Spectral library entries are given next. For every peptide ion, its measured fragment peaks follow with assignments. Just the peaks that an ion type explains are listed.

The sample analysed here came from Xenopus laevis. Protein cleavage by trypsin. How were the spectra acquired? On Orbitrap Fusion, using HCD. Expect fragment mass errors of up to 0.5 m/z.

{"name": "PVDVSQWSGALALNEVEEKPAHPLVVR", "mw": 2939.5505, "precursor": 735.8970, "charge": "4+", "m_z": [888.52, 187.11, 957.74, 1016.59, 889.52, 1065.25, 159.08, 1021.62, 626.48, 687.43, 583.35, 312.19, 809.13, 1027.48, 637.91, 1274.67, 1158.05, 1275.76], "intensity": [100, 99, 65, 64, 58, 56, 54, 53, 52, 50, 49, 48, 48, 42, 42, 32, 32, 27], "label": ["y8", "y3²⁺", "y17²⁺", "y9", "y8 iso1", "y20²⁺", "Imm-W", "y19²⁺", "b6", "y12²⁺", "y5", "b3", "y14²⁺", "b10", "y11²⁺", "y11", "y21²⁺", "y11 iso1"]}
P(correct): 0.98

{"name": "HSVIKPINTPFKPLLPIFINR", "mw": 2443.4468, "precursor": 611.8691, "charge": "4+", "m_z": [759.39, 549.27, 757.39, 662.46, 380.14, 225.09, 175.12, 550.22, 835.62, 402.19, 1082.60, 495.91, 1083.62, 940.72, 985.39, 1110.46], "intensity": [100, 46, 37, 36, 32, 27, 17, 16, 16, 14, 13, 12, 11, 8, 8, 8], "label": ["y6", "y4", "b7-H2O or b20³⁺", "y5 or b6", "y6²⁺", "b2", "y1", "y4 iso1", "y14²⁺", "y3", "y9", "b9²⁺", "y9 iso1", "y16²⁺", "y8", "y19²⁺"]}
P(correct): 0.99

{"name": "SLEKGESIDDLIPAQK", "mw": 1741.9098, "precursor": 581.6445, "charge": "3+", "m_z": [443.25, 556.26, 1074.40, 173.09, 129.15, 258.12, 201.13, 183.11, 731.29, 1075.46, 644.30, 147.11, 899.52, 557.14, 330.17, 784.53, 444.18, 346.25, 1187.49, 900.34, 1056.50, 1057.35, 1188.61, 1169.58], "intensity": [100, 27, 27, 26, 23, 19, 18, 17, 15, 13, 11, 11, 10, 10, 9, 9, 9, 7, 5, 5, 4, 3, 3, 2], "label": ["y4", "y5", "b10", "a2", "y1-H2O or y2-H2O²⁺", "y2-NH3 or b5²⁺", "b2", "b2-H2O", "b7", "b10 iso1", "b6", "y1", "y8", "y5 iso1", "b3", "y7", "y4 iso1", "y3", "b11", "y8 iso1", "b10-H2O", "b10-H2O iso1", "b11 iso1", "b11-H2O"]}
P(correct): 0.99